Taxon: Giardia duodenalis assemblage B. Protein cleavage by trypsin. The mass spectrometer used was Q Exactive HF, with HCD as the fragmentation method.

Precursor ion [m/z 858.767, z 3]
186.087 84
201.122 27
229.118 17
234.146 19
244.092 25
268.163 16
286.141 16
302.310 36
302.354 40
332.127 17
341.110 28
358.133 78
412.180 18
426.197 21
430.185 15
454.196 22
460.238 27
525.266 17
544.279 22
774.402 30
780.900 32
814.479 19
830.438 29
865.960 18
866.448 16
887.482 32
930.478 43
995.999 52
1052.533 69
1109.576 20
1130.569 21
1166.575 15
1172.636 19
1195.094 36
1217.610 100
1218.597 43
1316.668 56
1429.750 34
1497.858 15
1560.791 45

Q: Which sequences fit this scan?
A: NAGDILMEAVMLVSNELASRPESK
Certainty: 99%

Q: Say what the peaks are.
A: y11 1217.610; b2 186.087; b4 358.133; y19(2+) 1052.533; y12 1316.668; y18(2+) 995.999; y14 1560.791; y17(2+) 930.478; y22(2+) 1195.094; y13 1429.750; y8 887.482; y14(2+) 780.900; y7 774.402; y15(2+) 830.438; b4-NH3 341.110; y4 460.238; internal-DI-CO 201.122; internal-NE 244.092; b5-NH3 454.196; y10 1130.569; y2 234.146; y16(2+) 865.960; internal-MEA 332.127; internal-DI 229.118; y21(2+) 1166.575

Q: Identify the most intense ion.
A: m/z 1217.610 is due to y11, that is, the last 11 residues (SNELASRPESK), charge 1+.

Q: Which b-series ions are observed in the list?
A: b2 and b4.

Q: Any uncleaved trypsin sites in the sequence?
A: There are none.

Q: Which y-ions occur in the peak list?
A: y2, y4, y7, y8, y10, y11, y12, y13, y14, y15, y16, y17, y18, y19, y21 and y22.